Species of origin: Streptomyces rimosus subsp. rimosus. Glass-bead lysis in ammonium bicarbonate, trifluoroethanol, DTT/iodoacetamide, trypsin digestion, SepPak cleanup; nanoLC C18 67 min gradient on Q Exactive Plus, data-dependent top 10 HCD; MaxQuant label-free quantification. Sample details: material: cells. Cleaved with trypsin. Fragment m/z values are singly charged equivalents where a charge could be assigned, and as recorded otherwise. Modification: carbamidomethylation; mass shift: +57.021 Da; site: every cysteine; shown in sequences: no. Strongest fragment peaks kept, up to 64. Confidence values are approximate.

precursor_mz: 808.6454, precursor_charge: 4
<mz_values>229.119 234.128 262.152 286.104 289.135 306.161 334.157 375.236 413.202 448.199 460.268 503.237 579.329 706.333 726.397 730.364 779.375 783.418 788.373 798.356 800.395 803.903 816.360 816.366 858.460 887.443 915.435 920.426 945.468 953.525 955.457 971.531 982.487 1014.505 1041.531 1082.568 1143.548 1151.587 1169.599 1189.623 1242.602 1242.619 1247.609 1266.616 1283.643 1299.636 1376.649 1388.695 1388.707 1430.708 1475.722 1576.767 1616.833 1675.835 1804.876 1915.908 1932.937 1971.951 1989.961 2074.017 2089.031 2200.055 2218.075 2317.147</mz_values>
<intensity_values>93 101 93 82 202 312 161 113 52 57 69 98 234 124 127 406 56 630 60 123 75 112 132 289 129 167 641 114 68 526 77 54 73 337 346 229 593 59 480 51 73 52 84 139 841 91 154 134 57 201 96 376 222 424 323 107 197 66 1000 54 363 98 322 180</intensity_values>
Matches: {"HIDHPSEVVEVGQEVTVEVLDVDMDRER": 0.99}
Modifications: none; Calculated monoisotopic mass: 3230.5514 Da; Precursor error: +0.3 ppm; Intensity explained: 50%; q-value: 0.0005; Source protein: S1 motif domain-containing protein (SRIMR7_31195, A0ABY3Z946); Species: Streptomyces rimosus; Precursor neutral mass: 3230.552 Da
Marked peaks: 460.268 y3; 706.333 y5; 920.426 y7; 1247.609 y10; 1376.649 y11; 1475.722 y12; 1576.767 y13; 1675.835 y14; 1804.876 y15; 1932.937 y16; 1989.961 y17; 2089.031 y18; 2218.075 y19; 2317.147 y20; 503.237 b4; 816.366 b7; 915.435 b8; 1014.505 b9; 1143.548 b10; 1242.619 b11; 1299.636 b12; 1915.908 y16-17; 1971.951 y17-18; 2200.055 y19-18; 798.356 b7-18; 788.373 a7; 887.443 a8; 229.119 int(ID); 413.202 int(PSEV)